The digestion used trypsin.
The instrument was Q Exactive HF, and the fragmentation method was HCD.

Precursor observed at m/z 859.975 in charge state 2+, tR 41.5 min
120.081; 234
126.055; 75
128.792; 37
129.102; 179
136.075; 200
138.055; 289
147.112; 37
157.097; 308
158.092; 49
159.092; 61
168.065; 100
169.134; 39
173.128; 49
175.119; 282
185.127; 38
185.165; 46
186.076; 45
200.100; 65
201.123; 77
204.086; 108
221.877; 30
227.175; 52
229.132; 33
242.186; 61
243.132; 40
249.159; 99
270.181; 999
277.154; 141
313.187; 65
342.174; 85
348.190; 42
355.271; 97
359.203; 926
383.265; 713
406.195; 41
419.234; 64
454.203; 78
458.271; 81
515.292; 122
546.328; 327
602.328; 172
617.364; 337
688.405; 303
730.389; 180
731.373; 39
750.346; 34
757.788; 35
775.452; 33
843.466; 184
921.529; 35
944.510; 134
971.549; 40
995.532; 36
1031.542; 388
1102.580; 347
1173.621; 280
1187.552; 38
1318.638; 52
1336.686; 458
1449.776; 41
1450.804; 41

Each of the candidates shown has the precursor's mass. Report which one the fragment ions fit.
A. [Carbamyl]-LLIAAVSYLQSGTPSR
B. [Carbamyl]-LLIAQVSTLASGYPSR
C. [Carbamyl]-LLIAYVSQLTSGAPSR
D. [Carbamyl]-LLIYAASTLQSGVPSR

D, which is [Carbamyl]-LLIYAASTLQSGVPSR.

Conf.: 90%
What each peak is: a_1 = 129.102; immonium Y = 136.075; b_1 = 157.097; y_1-NH3 = 158.092; y_1 = 175.119; int(LI) = 227.175; a_2 = 242.186; int(IY-CO) = 249.159; b_2 = 270.181; int(IY) = 277.154; y_3-NH3 = 342.174; int(IYA) = 348.190; a_3 = 355.271; y_3 = 359.203; b_3 = 383.265; y_4 = 458.271; y_5 = 515.292; b_4 = 546.328; y_6 = 602.328; b_5 = 617.364; b_6 = 688.405; y_7 = 730.389; y_8 = 843.466; y_9 = 944.510; b_9-H2O = 971.549; y_10 = 1031.542; y_11 = 1102.580; y_12 = 1173.621; y_13 = 1336.686; y_14 = 1449.776